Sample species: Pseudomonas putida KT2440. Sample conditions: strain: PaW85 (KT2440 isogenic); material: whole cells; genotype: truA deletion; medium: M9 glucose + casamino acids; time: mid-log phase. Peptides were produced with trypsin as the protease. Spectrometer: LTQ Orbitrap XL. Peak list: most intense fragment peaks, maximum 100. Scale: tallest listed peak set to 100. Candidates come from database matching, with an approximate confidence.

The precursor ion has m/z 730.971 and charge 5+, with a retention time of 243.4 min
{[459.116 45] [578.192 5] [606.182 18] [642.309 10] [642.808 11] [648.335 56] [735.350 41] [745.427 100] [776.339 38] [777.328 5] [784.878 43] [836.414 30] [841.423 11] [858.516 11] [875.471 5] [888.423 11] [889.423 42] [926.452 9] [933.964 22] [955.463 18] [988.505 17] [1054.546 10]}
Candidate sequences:
1. AINDIFHSRNDWVLGQISDC(cam)HALLNLGELAMK, 0.90
PTMs: carbamidomethylation on C20 | Molecular formula: C160H252N46O48S2 | Calculated monoisotopic mass: 3649.8134 Da | Cleavages seen: 10 of 31 | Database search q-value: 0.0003 | Protein: Tetratricopeptide repeat protein (PP_1787, Q88LY9) | Location: 251-282 | Taxon: Pseudomonas putida | Residues the ladder does not order: A1-R9, N10-D11, G15-Q16, S18-L23, N25-L26, G27-K32
Ions assigned:
- y6, 648.335
- y8, 875.471
- y15++, 836.414
- b9, 1054.546
- b11++, 642.309
- b12++, 735.350
- b13++, 784.878
- b14++, 841.423
- b16++, 933.964
- b23+++, 888.423
- b11++ 13C, 642.808